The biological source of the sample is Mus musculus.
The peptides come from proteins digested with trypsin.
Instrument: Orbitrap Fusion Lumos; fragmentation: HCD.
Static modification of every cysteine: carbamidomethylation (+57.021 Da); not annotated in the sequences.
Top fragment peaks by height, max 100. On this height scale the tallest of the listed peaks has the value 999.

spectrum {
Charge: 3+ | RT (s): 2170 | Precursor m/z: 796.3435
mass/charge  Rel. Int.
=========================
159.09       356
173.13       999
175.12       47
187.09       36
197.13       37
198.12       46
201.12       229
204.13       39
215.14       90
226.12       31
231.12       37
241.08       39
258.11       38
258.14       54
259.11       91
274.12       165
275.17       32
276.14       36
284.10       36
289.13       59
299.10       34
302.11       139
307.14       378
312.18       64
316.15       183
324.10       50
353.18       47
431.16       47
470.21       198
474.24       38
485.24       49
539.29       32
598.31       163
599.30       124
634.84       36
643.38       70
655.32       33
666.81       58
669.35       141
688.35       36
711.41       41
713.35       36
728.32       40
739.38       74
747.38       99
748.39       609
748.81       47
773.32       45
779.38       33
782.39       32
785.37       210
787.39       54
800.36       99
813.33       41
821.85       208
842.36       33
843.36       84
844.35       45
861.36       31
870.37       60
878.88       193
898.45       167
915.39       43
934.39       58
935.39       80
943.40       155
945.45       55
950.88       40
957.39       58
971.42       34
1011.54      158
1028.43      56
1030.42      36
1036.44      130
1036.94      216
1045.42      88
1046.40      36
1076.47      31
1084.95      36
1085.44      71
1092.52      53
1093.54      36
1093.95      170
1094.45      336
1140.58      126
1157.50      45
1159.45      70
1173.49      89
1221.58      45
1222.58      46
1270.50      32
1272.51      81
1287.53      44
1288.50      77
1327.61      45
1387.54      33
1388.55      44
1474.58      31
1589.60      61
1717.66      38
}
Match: SLDWENPTEREDDSDKYCK
Match confidence: 99%
Mods: only the fixed ones; Chemical formula: C99H147N27O40S; Calculated mass: 2386.0019 Da; Precursor error: +2.8 ppm; Bonds covered: 13 of 18; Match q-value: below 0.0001; Source protein: Glycogen debranching enzyme (Agl, F8VPN4); Species: Mus musculus
Annotated peaks: 307.14: y2 | 470.21: y3 | 598.31: y4 | 800.36: y6 | 915.39: y7 | 1030.42: y8 | 1159.45: y9 | 773.32: y12++ | 821.85: y13++ | 878.88: y14++ | 1036.44: y16++ | 1093.95: y17++ | 201.12: b2 | 316.15: b3 | 842.36: b7 | 943.40: b8 | 289.13: y2-H2O | 813.33: y13-NH3++ | 870.37: y14-NH3++ | 934.39: y15-H2O++ | 1084.95: y17-H2O++ | 1085.44: y17-NH3++ | 950.88: b16-NH3++ | 173.13: a2 | 274.12: int DW-CO | 302.11: int DW | 324.10: int YC | 431.16: int DWE | 728.32: int PTERED | 159.09: W immonium | 1036.94: y16++ M+1 | 1094.45: y17++ M+1